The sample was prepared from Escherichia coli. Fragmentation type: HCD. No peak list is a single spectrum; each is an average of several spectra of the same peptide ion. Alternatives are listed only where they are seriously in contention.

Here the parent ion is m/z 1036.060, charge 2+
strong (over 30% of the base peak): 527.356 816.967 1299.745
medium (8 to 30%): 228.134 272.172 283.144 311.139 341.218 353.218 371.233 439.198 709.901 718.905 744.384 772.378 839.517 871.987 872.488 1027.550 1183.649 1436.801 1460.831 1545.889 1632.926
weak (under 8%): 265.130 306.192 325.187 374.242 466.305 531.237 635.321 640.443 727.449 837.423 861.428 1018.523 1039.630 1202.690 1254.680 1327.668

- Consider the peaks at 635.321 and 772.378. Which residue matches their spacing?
  A difference of 137.057 is observed; it matches histidine (H), residue mass 137.059.

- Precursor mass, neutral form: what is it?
  Multiplying (m/z − 1.00728) by 2 gives a neutral mass of 2070.105 Da.

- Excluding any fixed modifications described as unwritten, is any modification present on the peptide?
  Nope.

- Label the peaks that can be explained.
  - internal LN, 228.134
- y2, 272.172
- a2, 283.144
- b2, 311.139
- internal QPV, 325.187
- internal LLN, 341.218
- internal SIGL, 371.233
- b3, 439.198
- b5, 635.321
- y13-H2O++, 709.901
- y13++, 718.905
- a6, 744.384
- b6, 772.378
- y15++, 816.967
- y8, 839.517
- y16-H2O++, 871.987
- y16-NH3++, 872.488
- prec-NH3++, 1027.550
- y10, 1039.630
- y11, 1202.690
- y12, 1299.745
- y13, 1436.801
- y15, 1632.926

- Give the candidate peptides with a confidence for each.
  1. FYQPVHPYSIGLLNAVPR (99%)

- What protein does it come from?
  Oligopeptide transport ATP-binding protein OppD (oppD, P76027), residues 257 to 274.

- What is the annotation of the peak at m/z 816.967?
  m/z 816.967, ion y15++, the last 15 residues (PVHPYSIGLLNAVPR), charge 2+.

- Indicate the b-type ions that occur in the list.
  b2, b3, b5 and b6.